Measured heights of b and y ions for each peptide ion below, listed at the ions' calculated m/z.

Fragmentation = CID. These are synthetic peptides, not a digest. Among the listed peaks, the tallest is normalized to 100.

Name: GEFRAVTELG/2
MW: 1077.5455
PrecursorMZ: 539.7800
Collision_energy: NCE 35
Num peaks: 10
189.123 5 y2
318.166 2 y3
419.214 8 y4
445.722 9 b8++
490.241 2 b4
502.264 100 b9++
660.346 13 b6
761.394 4 b7
890.437 17 b8
892.489 1 y8

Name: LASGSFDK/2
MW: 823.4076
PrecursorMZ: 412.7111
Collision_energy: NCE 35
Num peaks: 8
185.128 47 b2
272.160 4 b3
320.650 2 y6++
496.240 2 y4
553.262 9 y5
640.294 100 y6
678.309 2 b7
711.331 14 y7

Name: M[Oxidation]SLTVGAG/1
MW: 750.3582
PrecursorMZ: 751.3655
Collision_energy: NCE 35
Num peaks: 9
235.075 9 b2
303.166 2 y4
348.159 21 b3
404.214 23 y5
449.206 43 b4
517.298 11 y6
548.275 100 b5
605.296 26 b6
676.333 96 b7